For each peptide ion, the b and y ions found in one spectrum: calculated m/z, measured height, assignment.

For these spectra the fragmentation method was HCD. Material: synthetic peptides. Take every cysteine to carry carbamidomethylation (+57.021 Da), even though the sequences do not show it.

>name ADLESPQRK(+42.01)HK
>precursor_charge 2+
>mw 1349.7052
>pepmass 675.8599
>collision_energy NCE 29
# mass/charge,Rel. Int. %,label
147.11,16,y(1)
187.07,3,b(2)
284.17,12,y(2)
300.16,13,b(3)
418.25,10,y(6)++
429.20,5,b(4)
454.28,3,y(3)
461.76,36,y(7)++
516.23,3,b(5)
526.29,8,y(8)++
582.83,100,y(9)++
602.81,23,b(10)++
640.34,4,y(10)++
835.49,27,y(6)
922.52,21,y(7)
1051.56,8,y(8)
1067.55,18,b(9)
1204.61,16,b(10)
//

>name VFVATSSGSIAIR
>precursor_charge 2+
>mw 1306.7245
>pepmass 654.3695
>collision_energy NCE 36
# mass/charge,Rel. Int. %,label
175.12,16,y(1)
247.14,100,b(2)
288.20,3,y(2)
346.21,17,b(3)
359.24,6,y(3)
472.32,3,y(4)
559.36,4,y(5)
616.38,17,y(6)
703.41,29,y(7)
790.44,42,y(8)
891.49,52,y(9)
962.53,66,y(10)
1061.59,34,y(11)
1208.66,2,y(12)
//

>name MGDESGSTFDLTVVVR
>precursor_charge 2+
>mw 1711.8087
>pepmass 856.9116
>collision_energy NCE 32
# mass/charge,Rel. Int. %,label
175.12,23,y(1)
189.07,8,b(2)
274.19,14,y(2)
304.10,47,b(3)
373.26,27,y(3)
433.14,11,b(4)
472.32,16,y(4)
520.17,5,b(5)
573.37,28,y(5)
577.19,3,b(6)
686.46,46,y(6)
801.48,46,y(7)
948.55,60,y(8)
1027.37,2,b(10)
1049.60,68,y(9)
1136.63,48,y(10)
1193.65,100,y(11)
1280.68,91,y(12)
1409.73,10,y(13)
1524.75,5,y(14)
1581.78,7,y(15)
//

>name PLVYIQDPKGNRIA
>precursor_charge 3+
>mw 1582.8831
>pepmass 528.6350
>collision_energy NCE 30
# mass/charge,Rel. Int. %,label
211.14,53,b(2)
310.21,15,b(3)
329.70,6,y(6)++
378.23,100,y(7)++
435.74,2,y(8)++
473.28,12,b(4)
499.77,11,y(9)++
530.30,27,y(5)
556.31,23,b(10)++
586.36,5,b(5)
637.85,67,y(11)++
658.40,7,y(6)
687.38,96,y(12)++
714.42,2,b(6)
743.92,33,y(13)++
755.45,36,y(7)
829.45,12,b(7)
870.48,9,y(8)
998.54,8,y(9)
1111.61,3,b(10)
1274.69,1,y(11)
//

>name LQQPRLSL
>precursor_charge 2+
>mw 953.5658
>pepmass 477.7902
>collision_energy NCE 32
# mass/charge,Rel. Int. %,label
132.10,6,y(1)
219.13,4,y(2)
242.15,37,b(2)
293.19,1,y(5)++
370.21,5,b(3)
412.24,17,b(7)++
421.25,1,y(7)++
488.32,5,y(4)
585.37,90,y(5)
623.36,3,b(5)
713.43,100,y(6)
736.45,2,b(6)
823.48,3,b(7)
841.49,15,y(7)
//

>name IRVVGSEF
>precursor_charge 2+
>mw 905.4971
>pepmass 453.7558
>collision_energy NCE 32
# mass/charge,Rel. Int. %,label
166.09,100,y(1)
270.19,8,b(2)
369.26,7,b(3)
397.21,3,y(7)++
468.33,18,b(4)
525.35,18,b(5)
612.38,34,b(6)
741.43,83,b(7)
793.42,3,y(7)
//